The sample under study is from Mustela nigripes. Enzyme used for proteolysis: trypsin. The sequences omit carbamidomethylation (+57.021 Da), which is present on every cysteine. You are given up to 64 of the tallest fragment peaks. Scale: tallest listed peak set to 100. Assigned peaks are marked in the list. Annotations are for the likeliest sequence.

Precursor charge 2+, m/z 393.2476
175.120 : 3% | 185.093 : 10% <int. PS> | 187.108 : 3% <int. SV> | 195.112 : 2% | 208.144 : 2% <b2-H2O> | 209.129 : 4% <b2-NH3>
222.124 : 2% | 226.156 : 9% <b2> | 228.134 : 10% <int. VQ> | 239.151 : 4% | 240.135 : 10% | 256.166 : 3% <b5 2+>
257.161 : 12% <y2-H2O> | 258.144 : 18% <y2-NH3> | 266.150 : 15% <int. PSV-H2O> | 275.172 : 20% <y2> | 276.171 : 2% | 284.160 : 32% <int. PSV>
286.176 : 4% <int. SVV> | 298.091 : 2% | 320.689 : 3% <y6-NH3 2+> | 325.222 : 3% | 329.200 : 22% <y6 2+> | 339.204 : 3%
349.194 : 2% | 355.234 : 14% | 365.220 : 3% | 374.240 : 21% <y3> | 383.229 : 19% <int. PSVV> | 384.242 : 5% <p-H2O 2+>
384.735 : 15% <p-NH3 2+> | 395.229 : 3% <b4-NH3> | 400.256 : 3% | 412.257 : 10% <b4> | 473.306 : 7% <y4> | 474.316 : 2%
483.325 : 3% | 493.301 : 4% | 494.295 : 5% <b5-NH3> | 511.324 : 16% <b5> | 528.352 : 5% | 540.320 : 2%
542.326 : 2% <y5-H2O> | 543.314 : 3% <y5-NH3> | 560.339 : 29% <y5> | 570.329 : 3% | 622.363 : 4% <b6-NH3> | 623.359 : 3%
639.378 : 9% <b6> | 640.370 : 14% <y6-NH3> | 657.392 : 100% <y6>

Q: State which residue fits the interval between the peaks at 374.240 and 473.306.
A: The residue matching the gap of 99.066 is valine (V), residue mass 99.068.

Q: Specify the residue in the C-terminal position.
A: Residue: lysine (K).

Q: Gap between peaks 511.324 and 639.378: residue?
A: The difference is 128.054, which corresponds to glutamine (Q), residue mass 128.059.

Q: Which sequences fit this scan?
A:
* KPSVVQK | very high, 99%

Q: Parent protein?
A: Glyceraldehyde-3-phosphate dehydrogenase, testis-specific (GAPDHS, M3Y5V4, Mustela putorius), residues 107 to 113.

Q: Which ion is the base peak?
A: m/z 657.392 is due to y6, that is, the last 6 residues (PSVVQK), charge 1+.

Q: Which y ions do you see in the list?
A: y2, y3, y4, y5 and y6.